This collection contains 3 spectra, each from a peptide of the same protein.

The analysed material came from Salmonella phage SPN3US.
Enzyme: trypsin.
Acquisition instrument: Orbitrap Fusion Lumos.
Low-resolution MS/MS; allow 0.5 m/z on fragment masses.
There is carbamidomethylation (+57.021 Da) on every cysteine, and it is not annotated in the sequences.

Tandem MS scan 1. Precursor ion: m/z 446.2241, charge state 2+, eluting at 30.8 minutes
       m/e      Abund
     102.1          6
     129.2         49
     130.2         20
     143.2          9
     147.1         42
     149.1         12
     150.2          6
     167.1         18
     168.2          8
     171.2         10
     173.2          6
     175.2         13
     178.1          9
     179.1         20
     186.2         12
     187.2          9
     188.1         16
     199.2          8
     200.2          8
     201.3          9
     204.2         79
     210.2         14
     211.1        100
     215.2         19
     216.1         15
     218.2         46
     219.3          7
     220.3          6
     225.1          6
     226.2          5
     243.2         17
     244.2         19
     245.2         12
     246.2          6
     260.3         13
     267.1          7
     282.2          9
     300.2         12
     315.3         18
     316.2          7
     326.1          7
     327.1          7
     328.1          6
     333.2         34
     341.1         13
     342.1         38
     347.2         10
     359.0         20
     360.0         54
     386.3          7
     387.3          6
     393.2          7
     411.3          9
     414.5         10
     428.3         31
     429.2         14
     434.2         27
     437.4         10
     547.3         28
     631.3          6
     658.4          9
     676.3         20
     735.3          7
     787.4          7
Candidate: NTEITDAK - 99%
Marked peaks: 147.1 [y1]; 218.2 [y2]; 333.2 [y3]; 434.2 [y4]; 547.3 [y5]; 676.3 [y6]; 216.1 [b2]; 129.2 [y1-18]; 200.2 [y2-18]; 658.4 [y6-18]; 199.2 [b2-17]; 188.1 [a2]; 437.4 [parent-18(2+)]

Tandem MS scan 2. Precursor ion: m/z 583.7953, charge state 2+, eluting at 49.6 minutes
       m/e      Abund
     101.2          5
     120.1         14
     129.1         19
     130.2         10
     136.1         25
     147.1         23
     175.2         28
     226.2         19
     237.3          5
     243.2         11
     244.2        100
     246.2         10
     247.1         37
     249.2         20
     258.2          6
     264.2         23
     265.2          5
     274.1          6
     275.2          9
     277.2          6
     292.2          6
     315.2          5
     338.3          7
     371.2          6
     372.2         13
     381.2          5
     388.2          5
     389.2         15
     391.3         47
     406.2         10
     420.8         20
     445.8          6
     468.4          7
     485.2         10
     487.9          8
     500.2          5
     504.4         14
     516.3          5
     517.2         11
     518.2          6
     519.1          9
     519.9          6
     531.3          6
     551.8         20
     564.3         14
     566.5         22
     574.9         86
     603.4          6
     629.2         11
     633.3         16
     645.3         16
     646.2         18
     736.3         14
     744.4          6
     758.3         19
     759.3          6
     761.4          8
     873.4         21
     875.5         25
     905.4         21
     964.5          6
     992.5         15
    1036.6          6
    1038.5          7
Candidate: QYNQEIFPK - 99%
Marked peaks: 147.1 [y1]; 244.2 [y2]; 391.3 [y3]; 504.4 [y4]; 633.3 [y5]; 761.4 [y6]; 381.2 [y6(2+)]; 875.5 [y7]; 1038.5 [y8]; 292.2 [b2]; 406.2 [b3]; 129.1 [y1-18]; 226.2 [y2-18]; 744.4 [y6-17]; 274.1 [b2-18]; 275.2 [b2-17]; 388.2 [b3-18]; 389.2 [b3-17]; 516.3 [b4-18]; 517.2 [b4-17]; 645.3 [b5-18]; 646.2 [b5-17]; 758.3 [b6-18]; 905.4 [b7-18]; 101.2 [a1]; 264.2 [a2]; 992.5 [a8]; 574.9 [parent-18(2+)]; 120.1 [imm F]; 136.1 [imm Y]

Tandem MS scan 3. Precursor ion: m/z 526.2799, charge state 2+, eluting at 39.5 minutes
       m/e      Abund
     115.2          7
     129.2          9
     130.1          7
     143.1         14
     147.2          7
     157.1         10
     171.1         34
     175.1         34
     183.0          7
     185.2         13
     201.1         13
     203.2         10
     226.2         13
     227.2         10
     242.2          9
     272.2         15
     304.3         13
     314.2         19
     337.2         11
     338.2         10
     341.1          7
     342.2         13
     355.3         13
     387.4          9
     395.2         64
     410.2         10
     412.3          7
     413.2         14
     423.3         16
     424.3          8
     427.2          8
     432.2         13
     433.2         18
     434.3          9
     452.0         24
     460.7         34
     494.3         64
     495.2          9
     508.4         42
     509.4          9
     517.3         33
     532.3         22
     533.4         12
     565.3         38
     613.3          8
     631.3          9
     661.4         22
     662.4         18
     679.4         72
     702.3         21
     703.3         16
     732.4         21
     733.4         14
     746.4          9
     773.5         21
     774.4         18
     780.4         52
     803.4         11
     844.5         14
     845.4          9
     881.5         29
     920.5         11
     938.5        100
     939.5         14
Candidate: IGTTNAVGYR - 99%
Marked peaks: 175.1 [y1]; 338.2 [y2]; 395.2 [y3]; 494.3 [y4]; 565.3 [y5]; 679.4 [y6]; 780.4 [y7]; 881.5 [y8]; 938.5 [y9]; 171.1 [b2]; 272.2 [b3]; 157.1 [y1-18]; 920.5 [y9-18]; 355.3 [b4-18]; 143.1 [a2]; 517.3 [parent-18(2+)]; 495.2 [y4+i]; 939.5 [y9+i]

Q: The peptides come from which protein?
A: Putative DNA-directed RNA polymerase beta subunit 5 (SPN3US_0241, G5DEY4).

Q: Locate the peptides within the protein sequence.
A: QYNQEIFPK (455-463), NTEITDAK (588-595), IGTTNAVGYR (1370-1379).

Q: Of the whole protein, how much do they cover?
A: 27 of its 1401 residues (2%).